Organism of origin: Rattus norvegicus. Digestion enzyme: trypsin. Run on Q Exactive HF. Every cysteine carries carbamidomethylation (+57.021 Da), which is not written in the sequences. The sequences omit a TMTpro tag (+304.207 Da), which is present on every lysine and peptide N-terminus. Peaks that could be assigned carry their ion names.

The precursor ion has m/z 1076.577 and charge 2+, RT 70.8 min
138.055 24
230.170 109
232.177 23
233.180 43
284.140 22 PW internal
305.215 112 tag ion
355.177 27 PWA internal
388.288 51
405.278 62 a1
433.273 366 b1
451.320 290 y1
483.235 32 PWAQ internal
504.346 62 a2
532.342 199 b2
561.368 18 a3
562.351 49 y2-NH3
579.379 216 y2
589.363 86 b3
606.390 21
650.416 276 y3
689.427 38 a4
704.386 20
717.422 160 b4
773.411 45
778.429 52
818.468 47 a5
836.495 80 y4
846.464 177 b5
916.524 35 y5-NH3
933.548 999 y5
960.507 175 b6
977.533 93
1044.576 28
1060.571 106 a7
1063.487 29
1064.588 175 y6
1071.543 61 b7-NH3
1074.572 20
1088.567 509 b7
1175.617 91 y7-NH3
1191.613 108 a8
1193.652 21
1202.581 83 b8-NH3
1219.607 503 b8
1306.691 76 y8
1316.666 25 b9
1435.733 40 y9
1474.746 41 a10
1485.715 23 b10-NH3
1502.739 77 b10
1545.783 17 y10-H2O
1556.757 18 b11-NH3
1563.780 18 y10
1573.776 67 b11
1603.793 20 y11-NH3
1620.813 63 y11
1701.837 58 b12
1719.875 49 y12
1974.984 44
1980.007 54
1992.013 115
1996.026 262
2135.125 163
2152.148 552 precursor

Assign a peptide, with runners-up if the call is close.
QVGQENQMPWAQK (prob. 0.99)

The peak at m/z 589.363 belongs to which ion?
The ion b3 accounts for m/z 589.363: the first 3 residues (QVG), charge 1+.

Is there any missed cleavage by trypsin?
No, none.

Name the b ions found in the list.
b1, b2, b3, b4, b5, b6, b7, b8, b9, b10, b11 and b12.

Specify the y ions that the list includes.
y1, y2, y3, y4, y5, y6, y8, y9, y10, y11 and y12.